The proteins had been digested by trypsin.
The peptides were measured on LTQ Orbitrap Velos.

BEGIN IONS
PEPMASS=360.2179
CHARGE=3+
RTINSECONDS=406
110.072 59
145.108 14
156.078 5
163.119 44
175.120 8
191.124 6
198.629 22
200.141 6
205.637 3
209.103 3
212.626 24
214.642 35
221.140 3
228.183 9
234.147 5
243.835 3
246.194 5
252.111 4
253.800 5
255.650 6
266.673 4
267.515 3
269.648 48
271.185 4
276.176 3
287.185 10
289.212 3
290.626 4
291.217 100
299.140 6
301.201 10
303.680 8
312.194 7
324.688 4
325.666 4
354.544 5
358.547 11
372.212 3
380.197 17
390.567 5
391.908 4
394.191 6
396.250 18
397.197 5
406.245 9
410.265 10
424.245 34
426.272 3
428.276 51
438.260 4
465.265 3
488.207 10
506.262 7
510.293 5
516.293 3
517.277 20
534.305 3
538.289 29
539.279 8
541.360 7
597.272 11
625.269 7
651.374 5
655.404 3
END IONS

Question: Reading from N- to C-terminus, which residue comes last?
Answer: Lysine, symbol K.

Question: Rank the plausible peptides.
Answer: [iTRAQ4plex]-AAHNIHK[iTRAQ4plex] (confidence 98%)

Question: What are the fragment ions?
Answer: 291.217 [y1] | 428.276 [y2] | 214.642 [y2++] | 541.360 [y3] | 271.185 [y3++] | 655.404 [y4] | 287.185 [b2] | 424.245 [b3] | 212.626 [b3++] | 538.289 [b4] | 269.648 [b4++] | 651.374 [b5] | 410.265 [y2-H2O] | 396.250 [a3] | 510.293 [a4] | 354.544 [precursor-NH3+++] | 209.103 [int(AH)] | 252.111 [int(HN)] | 110.072 [imm H] | 145.108 [tag ion]

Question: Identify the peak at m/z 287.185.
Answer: The ion at m/z 287.185 is b2, corresponding to the first 2 residues (AA), charge 1+.

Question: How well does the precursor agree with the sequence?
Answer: The error is +2.9 ppm relative to the theoretical m/z of 360.2168.

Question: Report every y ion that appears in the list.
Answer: y1, y2, y3 and y4.

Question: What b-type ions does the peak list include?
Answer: b2, b3, b4 and b5.